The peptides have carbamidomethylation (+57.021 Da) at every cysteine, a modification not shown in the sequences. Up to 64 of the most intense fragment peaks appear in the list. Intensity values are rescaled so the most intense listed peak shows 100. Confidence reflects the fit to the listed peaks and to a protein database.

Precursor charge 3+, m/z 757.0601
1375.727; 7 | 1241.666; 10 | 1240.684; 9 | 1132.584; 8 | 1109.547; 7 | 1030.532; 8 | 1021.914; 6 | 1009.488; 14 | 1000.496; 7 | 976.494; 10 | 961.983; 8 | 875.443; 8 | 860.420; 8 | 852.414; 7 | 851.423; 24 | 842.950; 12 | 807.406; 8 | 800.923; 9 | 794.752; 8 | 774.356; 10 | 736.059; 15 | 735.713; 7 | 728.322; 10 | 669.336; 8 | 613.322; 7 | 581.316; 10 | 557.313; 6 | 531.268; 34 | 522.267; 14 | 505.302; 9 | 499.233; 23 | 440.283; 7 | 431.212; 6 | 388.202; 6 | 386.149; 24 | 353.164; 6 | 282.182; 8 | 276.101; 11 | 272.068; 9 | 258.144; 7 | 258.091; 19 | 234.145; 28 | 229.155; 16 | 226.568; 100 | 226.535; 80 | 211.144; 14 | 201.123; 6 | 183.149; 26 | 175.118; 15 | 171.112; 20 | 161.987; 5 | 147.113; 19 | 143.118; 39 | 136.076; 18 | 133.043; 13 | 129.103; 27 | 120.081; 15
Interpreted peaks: [(147.113, "y1"), (234.145, "y2"), (505.302, "y5"), (1009.488, "y9"), (800.923, "y15++"), (1000.496, "y18++"), (171.112, "b2"), (522.267, "b5"), (669.336, "b6"), (976.494, "b9"), (581.316, "b11++"), (1375.727, "b13"), (961.983, "b18++"), (129.103, "y1-H2O"), (143.118, "a2"), (499.233, "internal VDHF"), (120.081, "immonium F")]
Putative peptide: GIVDHFGLHGKVDM[+15.9949]EIGTLSK (0.99)
Formula: C100H161N27O31S; Monoisotopic mass: 2268.1573 Da; Precursor error: +0.5 ppm; Matched intensity: 30%; Backbone bonds with an ion: 12 of 20; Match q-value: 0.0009; From protein: 8-amino-7-ketopelargonate synthase (CBS1_05690, A0ABX5QS44); Species: Fervidobacterium changbaicum

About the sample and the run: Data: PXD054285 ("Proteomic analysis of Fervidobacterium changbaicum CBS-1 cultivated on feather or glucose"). Organism: Fervidobacterium changbaicum. Experimental condition: strain: CBS-1; genome: CP026721. Proteolysis: trypsin. The instrument used was Orbitrap Exploris 480.